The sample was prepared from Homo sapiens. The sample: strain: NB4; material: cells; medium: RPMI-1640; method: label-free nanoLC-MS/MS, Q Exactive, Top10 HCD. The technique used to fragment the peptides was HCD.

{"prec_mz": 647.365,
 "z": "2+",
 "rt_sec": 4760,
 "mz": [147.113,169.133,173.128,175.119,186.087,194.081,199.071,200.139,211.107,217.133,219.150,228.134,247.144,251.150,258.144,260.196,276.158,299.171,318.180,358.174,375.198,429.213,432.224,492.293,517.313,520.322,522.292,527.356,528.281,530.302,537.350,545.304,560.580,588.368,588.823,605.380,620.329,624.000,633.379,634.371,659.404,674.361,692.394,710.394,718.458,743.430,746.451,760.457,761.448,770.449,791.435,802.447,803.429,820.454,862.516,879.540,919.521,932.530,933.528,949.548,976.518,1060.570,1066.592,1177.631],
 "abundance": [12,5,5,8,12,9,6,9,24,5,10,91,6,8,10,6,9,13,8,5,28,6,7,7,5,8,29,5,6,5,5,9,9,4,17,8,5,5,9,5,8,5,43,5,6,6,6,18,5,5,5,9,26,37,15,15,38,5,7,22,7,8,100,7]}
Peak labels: 147.11 y1 +K; 276.16 y2 +E; 522.29 y4 +FV; 692.39 y6 +GI; 820.45 y7 +Q; 1066.59 y9 +FV; 228.13 b2 +VQ; 375.20 b3 +F; 258.14 y2-H2O; 802.45 y7-H2O; 803.43 y7-NH3; 1177.63 y10-NH3; 588.82 y10-H2O^2+; 211.11 b2-NH3; 358.17 b3-NH3; 200.14 a2; 186.09 int(QG); 219.15 int(FV-CO); 247.14 int(FV); 299.17 int(QGI); 318.18 int(GIF); 432.22 int(FVQG)
Candidate peptides:
  VQFVQGIFVEK [secure, 99%]
Chemical formula: C62H96N14O16 | Theoretical neutral mass: 1292.7129 Da | Explained intensity: 60% | Cleavages seen: 7 of 10